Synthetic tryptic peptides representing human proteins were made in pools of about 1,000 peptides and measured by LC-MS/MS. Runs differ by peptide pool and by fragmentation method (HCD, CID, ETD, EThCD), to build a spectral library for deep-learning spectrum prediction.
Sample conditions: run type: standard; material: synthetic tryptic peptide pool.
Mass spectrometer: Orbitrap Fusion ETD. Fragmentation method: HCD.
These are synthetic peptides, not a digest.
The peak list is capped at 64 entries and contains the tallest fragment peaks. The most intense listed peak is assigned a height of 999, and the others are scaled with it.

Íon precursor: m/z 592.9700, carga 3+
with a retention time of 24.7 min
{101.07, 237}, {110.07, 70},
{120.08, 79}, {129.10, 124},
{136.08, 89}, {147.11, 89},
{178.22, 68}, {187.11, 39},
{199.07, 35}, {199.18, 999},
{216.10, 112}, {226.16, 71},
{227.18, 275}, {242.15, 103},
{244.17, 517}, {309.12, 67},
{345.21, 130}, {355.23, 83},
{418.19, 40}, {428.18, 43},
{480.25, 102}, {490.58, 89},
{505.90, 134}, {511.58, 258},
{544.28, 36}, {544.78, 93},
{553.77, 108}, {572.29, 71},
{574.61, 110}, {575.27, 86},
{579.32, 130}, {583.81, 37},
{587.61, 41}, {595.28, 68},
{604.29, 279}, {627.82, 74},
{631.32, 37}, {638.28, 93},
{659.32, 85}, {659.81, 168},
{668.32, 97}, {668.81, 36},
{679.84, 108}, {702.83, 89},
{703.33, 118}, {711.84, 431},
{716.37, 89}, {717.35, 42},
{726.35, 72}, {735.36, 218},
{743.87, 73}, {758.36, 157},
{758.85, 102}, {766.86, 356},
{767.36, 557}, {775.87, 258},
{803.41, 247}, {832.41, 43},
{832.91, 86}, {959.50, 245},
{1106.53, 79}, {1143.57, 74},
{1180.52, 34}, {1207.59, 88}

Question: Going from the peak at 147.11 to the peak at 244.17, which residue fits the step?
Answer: The gap is 97.06, which matches proline (P), residue mass 97.05.

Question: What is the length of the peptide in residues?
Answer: It has 16 residues.

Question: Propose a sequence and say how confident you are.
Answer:
* LLQSQTM[+15.9949]GVSHSFTPK [99%]

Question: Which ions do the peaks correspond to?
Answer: 199.18 a2, 767.36 y14-H2O++ isotope, 244.17 y2, 711.84 y13++, 766.86 y14-H2O++, 604.29 y11++, 227.18 b2, 775.87 y14++, 803.41 y7, 959.50 y9, 101.07 Imm-Q, 659.81 y12-NH3++, 758.36 b14-H2O++, 579.32 y5, 345.21 y3, 129.10 y1-H2O, 703.33 y13-H2O++ isotope, 216.10 internal QS, 679.84 y13-CH4SO++, 553.77 y10++, 242.15 internal LQ, 758.85 b14-NH3++, 480.25 y9++, 668.32 y12++, 716.37 y6, 702.83 y13-H2O++, 147.11 y1, 1207.59 y11, 832.91 y15++ isotope, 659.32 y12-H2O++, 355.23 b3, 1106.53 y10, 120.08 Imm-F, 1143.57 y11-CH4SO, 743.87 y14-CH4SO++, 572.29 y11-CH4SO++, 226.16 y2-H2O, 110.07 Imm-H, 832.41 y15++, 187.11 internal VS, 668.81 y12++ isotope